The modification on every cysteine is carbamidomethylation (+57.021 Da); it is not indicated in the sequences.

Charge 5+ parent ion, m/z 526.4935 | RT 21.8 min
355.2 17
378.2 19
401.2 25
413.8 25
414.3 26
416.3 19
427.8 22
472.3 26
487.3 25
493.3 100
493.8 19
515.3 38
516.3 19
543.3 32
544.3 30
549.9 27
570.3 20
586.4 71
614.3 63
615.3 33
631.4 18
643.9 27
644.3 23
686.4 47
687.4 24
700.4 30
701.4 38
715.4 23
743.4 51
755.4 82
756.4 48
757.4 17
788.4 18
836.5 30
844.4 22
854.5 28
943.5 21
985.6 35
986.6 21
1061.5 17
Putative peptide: VERSAAETVTKGGIMLPEKSQGKVL, probability 0.99
Formula: C113H198N32O37S
Calculated mass: 2627.4316 Da
Share of listed intensity explained: 46%
Backbone bonds with an ion: 12 of 24
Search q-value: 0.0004
Species: Homo sapiens
Precursor neutral mass: 2627.431 Da
Assignments:
355.2 17 unassigned
378.2 19 unassigned
401.2 25 unassigned
413.8 25 unassigned
414.3 26 unassigned
416.3 19 y4
427.8 22 unassigned
472.3 26 b4
487.3 25 unassigned
493.3 100 y9^2+
493.8 19 unassigned
515.3 38 a5
516.3 19 unassigned
543.3 32 b5
544.3 30 y5
549.9 27 y10^2+
570.3 20 unassigned
586.4 71 unassigned
614.3 63 b6
615.3 33 unassigned
631.4 18 y6
643.9 27 b13^2+
644.3 23 unassigned
686.4 47 unassigned
687.4 24 unassigned
700.4 30 y13^2+ or b14^2+
701.4 38 unassigned
715.4 23 a7
743.4 51 b7
755.4 82 unassigned
756.4 48 unassigned
757.4 17 unassigned
788.4 18 unassigned
836.5 30 unassigned
844.4 22 b8
854.5 28 unassigned
943.5 21 b9
985.6 35 y9
986.6 21 y9 M+1
1061.5 17 unassigned

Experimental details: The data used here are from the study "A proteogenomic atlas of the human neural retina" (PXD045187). The biological source of the sample is Homo sapiens. Digestion: chymotrypsin. The spectra were recorded on timsTOF Pro 2. The fragment scans are low resolution (about ±0.5 m/z).